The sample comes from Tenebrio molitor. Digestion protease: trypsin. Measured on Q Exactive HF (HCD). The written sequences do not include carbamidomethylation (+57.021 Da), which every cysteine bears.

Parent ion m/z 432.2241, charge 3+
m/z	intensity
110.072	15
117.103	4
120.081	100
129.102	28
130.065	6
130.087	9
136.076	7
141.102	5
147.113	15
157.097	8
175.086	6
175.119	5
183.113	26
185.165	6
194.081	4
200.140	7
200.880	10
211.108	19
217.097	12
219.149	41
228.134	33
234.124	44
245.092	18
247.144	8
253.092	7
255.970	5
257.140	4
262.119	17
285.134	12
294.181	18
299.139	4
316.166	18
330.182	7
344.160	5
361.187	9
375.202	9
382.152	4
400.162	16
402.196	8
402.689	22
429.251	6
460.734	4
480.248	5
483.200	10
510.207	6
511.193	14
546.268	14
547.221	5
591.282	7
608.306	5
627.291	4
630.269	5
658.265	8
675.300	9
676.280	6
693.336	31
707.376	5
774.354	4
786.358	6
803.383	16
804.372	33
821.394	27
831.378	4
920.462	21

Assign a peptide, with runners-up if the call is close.
LNFVQFDHFK
Confidence in the match: 0.99

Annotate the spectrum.
110.072 = imm. H, 120.081 = imm. F, 129.102 = y1-H2O, 130.087 = y1-NH3, 147.113 = y1, 200.140 = a2, 211.108 = b2-NH3, 219.149 = FV-CO internal, 228.134 = b2, 234.124 = NF-CO internal, 247.144 = FV internal, 253.092 = DH internal, 257.140 = HF-CO internal, 262.119 = NF internal, 285.134 = HF internal, 294.181 = y2, 361.187 = NFV internal, 375.202 = b3, 400.162 = FDH internal, 402.196 = y6-H2O^2, 402.689 = y6-NH3^2, 460.734 = y7^2, 546.268 = y4, 693.336 = y5, 803.383 = y6-H2O, 804.372 = y6-NH3, 821.394 = y6, 920.462 = y7

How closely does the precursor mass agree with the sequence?
The deviation from the calculated m/z of 432.2241 is -0.1 ppm.

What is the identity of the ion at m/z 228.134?
It is b2 at m/z 228.134: the first 2 residues (LN), charge 1+.